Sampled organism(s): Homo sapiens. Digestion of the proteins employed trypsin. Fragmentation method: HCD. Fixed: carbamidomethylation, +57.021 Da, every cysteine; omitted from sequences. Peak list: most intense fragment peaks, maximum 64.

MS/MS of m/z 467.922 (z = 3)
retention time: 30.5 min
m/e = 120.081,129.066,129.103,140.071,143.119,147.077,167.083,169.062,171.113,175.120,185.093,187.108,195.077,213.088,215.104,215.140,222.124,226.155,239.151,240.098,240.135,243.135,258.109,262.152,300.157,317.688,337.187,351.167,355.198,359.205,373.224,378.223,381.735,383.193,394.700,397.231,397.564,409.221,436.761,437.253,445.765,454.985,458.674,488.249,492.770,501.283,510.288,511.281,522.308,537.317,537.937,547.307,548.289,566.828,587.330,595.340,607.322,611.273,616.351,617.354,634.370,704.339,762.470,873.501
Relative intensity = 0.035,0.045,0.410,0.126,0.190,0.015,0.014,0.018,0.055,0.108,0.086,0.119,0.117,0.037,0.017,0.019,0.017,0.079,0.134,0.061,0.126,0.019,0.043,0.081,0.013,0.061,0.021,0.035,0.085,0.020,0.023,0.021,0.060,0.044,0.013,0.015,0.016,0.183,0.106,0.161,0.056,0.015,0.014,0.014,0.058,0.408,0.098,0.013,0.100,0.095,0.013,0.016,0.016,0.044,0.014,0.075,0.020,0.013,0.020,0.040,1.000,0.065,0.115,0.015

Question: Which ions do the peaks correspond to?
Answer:
120.081: imm(F)
143.119: internal GL-CO
171.113: internal GL
175.120: y1
185.093: a2
195.077: b2-H2O
213.088: b2
215.140: internal LE-CO
226.155: internal KP
240.098: internal EQ-H2O
243.135: internal LE
258.109: internal EQ
262.152: y2
300.157: internal GLE
317.688: y5(2+)
355.198: a4
373.224: y6-NH3(2+)
378.223: y9(3+)
381.735: y6(2+)
383.193: b4
397.231: y10(3+)
397.564: y10(3+)+i
409.221: y3
436.761: y7-H2O(2+)
437.253: y7-NH3(2+)
445.765: y7(2+)
501.283: y8-H2O(2+)
510.288: y8(2+)
537.317: y4
566.828: y9(2+)
595.340: y10(2+)
634.370: y5
762.470: y6
873.501: y7-NH3

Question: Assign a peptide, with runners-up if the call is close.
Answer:
1) [Gln->pyro-Glu]-QTGLEQKPKFSR	99%